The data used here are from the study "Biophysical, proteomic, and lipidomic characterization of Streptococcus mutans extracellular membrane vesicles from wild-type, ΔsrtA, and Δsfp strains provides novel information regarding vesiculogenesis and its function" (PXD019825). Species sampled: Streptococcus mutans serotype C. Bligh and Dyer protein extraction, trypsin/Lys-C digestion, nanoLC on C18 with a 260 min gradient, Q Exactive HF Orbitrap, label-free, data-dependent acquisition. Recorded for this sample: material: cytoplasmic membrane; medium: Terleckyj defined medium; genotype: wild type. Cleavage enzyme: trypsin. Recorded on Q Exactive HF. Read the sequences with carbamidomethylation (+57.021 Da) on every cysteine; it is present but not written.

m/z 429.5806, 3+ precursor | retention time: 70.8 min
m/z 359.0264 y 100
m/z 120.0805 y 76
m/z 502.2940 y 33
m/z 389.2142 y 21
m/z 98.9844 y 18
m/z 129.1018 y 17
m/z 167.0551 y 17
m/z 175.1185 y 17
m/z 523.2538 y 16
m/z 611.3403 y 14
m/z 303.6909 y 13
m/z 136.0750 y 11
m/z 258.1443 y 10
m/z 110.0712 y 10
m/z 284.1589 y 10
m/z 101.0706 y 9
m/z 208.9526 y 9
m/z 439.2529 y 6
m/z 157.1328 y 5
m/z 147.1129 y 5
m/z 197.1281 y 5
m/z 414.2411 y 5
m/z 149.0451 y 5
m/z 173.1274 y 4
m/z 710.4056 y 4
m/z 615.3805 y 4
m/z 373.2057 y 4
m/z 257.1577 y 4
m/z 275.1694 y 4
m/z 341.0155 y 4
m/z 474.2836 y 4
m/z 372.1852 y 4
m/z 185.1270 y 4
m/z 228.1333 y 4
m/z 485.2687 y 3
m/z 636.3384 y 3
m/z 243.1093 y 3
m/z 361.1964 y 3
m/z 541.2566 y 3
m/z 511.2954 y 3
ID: TSIAIDAIINQK
ID confidence: 99%
Elemental formula: C56H99N15O19
Theoretical neutral mass: 1285.7242 Da
Intensity explained: 26%
Backbone bonds with an ion: 6 of 11
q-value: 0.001
From protein: ATP synthase subunit alpha (atpA, P95787)
Location: 176-187
Species: Streptococcus mutans
Order taken from the database: T1-A4, I5-A7
Peak annotations: 147.11: y1 | 275.17: y2 | 389.21: y3 | 502.29: y4 | 615.38: y5 | 373.21: b4 | 129.10: y1-H2O | 257.16: y2-H2O | 258.14: y2-NH3 | 372.19: y3-NH3 | 485.27: y4-NH3 | 284.16: b3-H2O | 101.07: Q immonium